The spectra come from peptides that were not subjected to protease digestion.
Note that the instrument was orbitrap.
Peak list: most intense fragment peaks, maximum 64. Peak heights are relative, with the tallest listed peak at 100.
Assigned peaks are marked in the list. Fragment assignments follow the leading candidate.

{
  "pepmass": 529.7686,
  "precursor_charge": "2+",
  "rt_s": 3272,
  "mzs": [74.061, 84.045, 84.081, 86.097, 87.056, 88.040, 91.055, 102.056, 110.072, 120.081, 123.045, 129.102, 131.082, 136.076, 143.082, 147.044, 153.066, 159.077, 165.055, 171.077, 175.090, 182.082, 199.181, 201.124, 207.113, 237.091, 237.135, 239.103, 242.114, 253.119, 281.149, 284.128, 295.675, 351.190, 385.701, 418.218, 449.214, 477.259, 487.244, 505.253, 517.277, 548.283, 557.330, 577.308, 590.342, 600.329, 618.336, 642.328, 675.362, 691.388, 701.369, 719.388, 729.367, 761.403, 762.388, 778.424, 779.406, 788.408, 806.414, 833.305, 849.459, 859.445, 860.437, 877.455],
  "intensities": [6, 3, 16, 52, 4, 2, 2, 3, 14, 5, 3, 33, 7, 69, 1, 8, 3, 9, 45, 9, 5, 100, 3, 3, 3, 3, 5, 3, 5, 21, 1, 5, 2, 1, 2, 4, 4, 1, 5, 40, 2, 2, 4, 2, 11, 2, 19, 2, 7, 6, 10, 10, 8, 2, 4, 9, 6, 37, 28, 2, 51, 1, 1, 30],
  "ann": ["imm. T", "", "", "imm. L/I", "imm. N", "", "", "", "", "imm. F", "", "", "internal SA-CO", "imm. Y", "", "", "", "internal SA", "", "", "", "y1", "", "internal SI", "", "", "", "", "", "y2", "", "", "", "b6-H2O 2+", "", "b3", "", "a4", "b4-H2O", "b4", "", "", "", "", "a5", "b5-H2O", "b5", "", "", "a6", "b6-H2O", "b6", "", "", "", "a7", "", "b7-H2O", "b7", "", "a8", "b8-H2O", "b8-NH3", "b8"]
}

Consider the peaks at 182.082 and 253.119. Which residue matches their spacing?
Difference 71.037, in line with alanine (A) (residue mass 71.037).

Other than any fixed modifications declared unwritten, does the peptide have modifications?
None.

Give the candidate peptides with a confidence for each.
RFNSITSAY
Posterior probability: 0.99
Next best: nothing close

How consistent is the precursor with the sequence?
Calc. m/z 529.7669, error +3.2 ppm.

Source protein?
Ras-related protein Rab-12 (RAB12, Q6IQ22), residues 103 to 111.

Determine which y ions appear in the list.
y1 and y2.

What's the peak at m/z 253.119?
The ion y2 gives the peak at m/z 253.119; it corresponds to the last 2 residues (AY), charge 1+.